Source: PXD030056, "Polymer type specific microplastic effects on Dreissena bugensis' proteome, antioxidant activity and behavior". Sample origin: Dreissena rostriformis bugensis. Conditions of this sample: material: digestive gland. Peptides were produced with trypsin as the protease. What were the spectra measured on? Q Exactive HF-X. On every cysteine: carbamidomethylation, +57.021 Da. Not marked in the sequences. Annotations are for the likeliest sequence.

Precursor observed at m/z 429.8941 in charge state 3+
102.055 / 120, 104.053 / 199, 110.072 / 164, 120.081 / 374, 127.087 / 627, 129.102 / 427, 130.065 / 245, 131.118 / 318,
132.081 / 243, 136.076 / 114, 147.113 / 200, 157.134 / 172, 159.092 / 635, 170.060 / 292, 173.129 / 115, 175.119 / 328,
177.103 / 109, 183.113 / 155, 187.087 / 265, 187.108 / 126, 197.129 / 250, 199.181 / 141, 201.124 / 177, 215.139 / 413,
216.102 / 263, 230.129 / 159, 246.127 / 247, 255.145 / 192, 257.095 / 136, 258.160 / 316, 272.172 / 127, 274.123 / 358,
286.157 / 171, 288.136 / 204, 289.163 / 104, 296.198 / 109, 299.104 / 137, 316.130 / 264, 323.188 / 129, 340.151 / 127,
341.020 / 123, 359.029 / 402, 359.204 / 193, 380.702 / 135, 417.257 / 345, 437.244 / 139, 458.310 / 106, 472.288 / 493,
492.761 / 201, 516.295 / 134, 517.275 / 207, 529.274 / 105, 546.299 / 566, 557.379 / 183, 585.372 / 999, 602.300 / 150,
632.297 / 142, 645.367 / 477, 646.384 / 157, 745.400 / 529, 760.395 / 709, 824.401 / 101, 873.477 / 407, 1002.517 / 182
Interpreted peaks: 147.113: y1 +K, 417.257: y3 +NR, 546.299: y4 +E, 645.367: y5 +V, 323.188: y5²⁺, 760.395: y6 +D, 380.702: y6²⁺, 873.477: y7 +L, 437.244: y7²⁺, 1002.517: y8 +E, 286.157: b2 +VW, 129.102: y1-H2O, 529.274: y4-NH3, 492.761: y8-H2O²⁺, 258.160: a2, 102.055: imm(E), 159.092: imm(W)
Candidate: VWELDVENRK
Confidence in the match: 99%
Calculated monoisotopic mass: 1286.6619 Da
Precursor mass error: -1.1 ppm
Explained intensity: 32%
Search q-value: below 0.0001
Source protein: Cilia- and flagella-associated protein 52 (DPMN_025231, A0A9D4LNY8)
Location: 187-196
Observed mass: 1286.660 Da